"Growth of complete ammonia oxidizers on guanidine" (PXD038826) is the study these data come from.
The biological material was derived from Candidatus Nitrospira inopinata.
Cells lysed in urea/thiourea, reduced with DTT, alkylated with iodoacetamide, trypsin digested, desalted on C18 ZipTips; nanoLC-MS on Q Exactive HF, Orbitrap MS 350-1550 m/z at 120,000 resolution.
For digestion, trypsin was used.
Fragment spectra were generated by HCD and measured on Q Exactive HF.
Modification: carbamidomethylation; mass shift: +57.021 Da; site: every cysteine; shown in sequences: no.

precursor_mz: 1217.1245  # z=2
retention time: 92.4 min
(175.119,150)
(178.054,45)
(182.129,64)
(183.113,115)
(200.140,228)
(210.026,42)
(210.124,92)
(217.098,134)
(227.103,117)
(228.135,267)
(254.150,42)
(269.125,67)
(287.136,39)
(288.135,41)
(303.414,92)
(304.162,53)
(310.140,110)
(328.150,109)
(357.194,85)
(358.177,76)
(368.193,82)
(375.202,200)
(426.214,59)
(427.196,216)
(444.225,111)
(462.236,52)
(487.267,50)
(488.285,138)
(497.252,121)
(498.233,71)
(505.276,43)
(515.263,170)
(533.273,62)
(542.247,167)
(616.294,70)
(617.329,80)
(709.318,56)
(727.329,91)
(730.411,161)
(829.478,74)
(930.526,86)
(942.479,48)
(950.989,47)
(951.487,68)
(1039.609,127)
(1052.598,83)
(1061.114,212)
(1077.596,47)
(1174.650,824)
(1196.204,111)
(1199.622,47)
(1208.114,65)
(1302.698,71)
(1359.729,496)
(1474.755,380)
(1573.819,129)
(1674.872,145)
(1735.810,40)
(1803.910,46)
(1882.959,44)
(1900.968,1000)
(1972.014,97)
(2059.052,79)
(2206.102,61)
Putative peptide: QVFSAPETVDGQPFTVLELAER
Estimated confidence: 0.99
PTMs: none
Elemental formula: C109H169N27O36
Theoretical neutral mass: 2432.2224 Da
Mass error: +5.0 ppm
Share of listed intensity explained: 75%
Backbone bonds with an ion: 20 of 21
Protein match: 2-oxoadipate dioxygenase/decarboxylase (NITINOP_2691, A0A0S4KV38)
Residues the ladder does not order: Q1-V2
Fragment assignments:
* 175.12 = y1
* 200.14 = a2
* 210.12 = b2-H2O
* 227.10 = PE internal
* 228.14 = b2
* 287.14 = y2-NH3
* 304.16 = y2
* 310.14 = PET-H2O internal
* 328.15 = PET internal
* 357.19 = b3-H2O
* 358.18 = b3-NH3
* 375.20 = b3
* 444.23 = b4-H2O
* 462.24 = b4
* 488.29 = y4
* 505.28 = a5
* 515.26 = b5-H2O
* 533.27 = b5
* 542.25 = PETVD internal
* 617.33 = y5
* 730.41 = y6
* 829.48 = y7
* 930.53 = y8
* 942.48 = y17-NH3^2
* 950.99 = y17^2
* 951.49 = y17^2 M+1
* 1077.60 = y9
* 1174.65 = y10
* 1208.11 = precursor-H2O^2
* 1302.70 = y11
* 1359.73 = y12
* 1474.76 = y13
* 1573.82 = y14
* 1674.87 = y15
* 1803.91 = y16
* 1882.96 = y17-H2O
* 1900.97 = y17
* 1972.01 = y18
* 2059.05 = b19
* 2206.10 = y20